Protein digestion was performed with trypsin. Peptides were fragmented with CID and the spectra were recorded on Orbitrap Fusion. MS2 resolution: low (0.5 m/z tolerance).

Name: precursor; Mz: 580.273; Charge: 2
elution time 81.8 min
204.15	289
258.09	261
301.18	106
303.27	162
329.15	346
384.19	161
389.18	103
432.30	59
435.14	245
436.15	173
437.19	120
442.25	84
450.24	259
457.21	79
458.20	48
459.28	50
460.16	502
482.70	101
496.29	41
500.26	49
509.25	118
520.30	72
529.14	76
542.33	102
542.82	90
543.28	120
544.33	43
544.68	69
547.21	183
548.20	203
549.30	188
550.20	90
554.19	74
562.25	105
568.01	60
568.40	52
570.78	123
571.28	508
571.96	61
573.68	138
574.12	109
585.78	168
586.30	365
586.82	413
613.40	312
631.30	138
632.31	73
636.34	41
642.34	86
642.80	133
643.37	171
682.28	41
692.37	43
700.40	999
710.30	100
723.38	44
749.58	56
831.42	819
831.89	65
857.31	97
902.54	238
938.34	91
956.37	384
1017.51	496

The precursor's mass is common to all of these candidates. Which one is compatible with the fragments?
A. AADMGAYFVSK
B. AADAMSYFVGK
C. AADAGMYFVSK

Candidate B: AADAMSYFVGK. In terms of matched b and y ions, the counts are 7 for A, 17 for B and 8 for C.

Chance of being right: 99%
Fragment annotation: 204.15: y2 | 258.09: b3 | 301.18: a4 | 303.27: y3 | 329.15: b4 | 442.25: b5-H2O | 450.24: y4 | 460.16: b5 | 500.26: y9-H2O^2+ | 509.25: y9^2+ | 529.14: b6-H2O | 544.68: y10^2+ | 547.21: b6 | 571.28: p-H2O^2+ | 613.40: y5 | 692.37: b7-H2O | 700.40: y6 | 710.30: b7 | 831.42: y7 | 857.31: b8 | 902.54: y8 | 938.34: b9-H2O | 956.37: b9 | 1017.51: y9